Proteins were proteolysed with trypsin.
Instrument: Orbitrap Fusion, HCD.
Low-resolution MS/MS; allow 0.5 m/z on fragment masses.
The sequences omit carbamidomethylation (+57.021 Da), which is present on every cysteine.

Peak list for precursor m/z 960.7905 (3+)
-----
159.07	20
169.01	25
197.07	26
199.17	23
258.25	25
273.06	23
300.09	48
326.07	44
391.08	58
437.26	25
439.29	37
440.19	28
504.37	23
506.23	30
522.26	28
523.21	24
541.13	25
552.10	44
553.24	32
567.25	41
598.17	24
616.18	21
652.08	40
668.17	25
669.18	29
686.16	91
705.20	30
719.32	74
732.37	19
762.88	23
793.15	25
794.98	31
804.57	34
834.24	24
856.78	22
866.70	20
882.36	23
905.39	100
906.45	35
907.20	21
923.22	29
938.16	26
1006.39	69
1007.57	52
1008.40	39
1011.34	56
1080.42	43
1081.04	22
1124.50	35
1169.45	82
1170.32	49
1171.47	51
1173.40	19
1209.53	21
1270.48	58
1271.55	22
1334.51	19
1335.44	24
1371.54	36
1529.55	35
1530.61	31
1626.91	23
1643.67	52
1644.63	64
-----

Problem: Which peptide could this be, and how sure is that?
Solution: NGQEEGAPVELINGTTTYTWTNLDEK
Confidence in the match: 0.99
Also possible: none found

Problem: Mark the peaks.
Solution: [(159.07, "immonium W"), (300.09, "b3"), (391.08, "y3"), (541.13, "b5-NH3"), (598.17, "b6-NH3"), (668.17, "b7-H2O"), (669.18, "b7-NH3"), (686.16, "b7"), (705.20, "b14²⁺"), (719.32, "y6"), (856.78, "b17²⁺"), (882.36, "b9"), (905.39, "y7"), (906.45, "y7 isotope"), (938.16, "b18²⁺"), (1006.39, "y8"), (1007.57, "y8 isotope"), (1011.34, "b10"), (1124.50, "b11"), (1169.45, "y9"), (1170.32, "y9 isotope"), (1209.53, "a12"), (1270.48, "y10"), (1271.55, "y10 isotope"), (1334.51, "b13-NH3"), (1371.54, "y11"), (1529.55, "y13"), (1530.61, "y13 isotope"), (1643.67, "y14"), (1644.63, "y14 isotope")]

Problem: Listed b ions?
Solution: b3, b7, b9, b10, b11, b14, b17 and b18.

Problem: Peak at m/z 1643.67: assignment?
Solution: m/z 1643.67 is labelled y14, which refers to the last 14 residues (NGTTTYTWTNLDEK), charge 1+.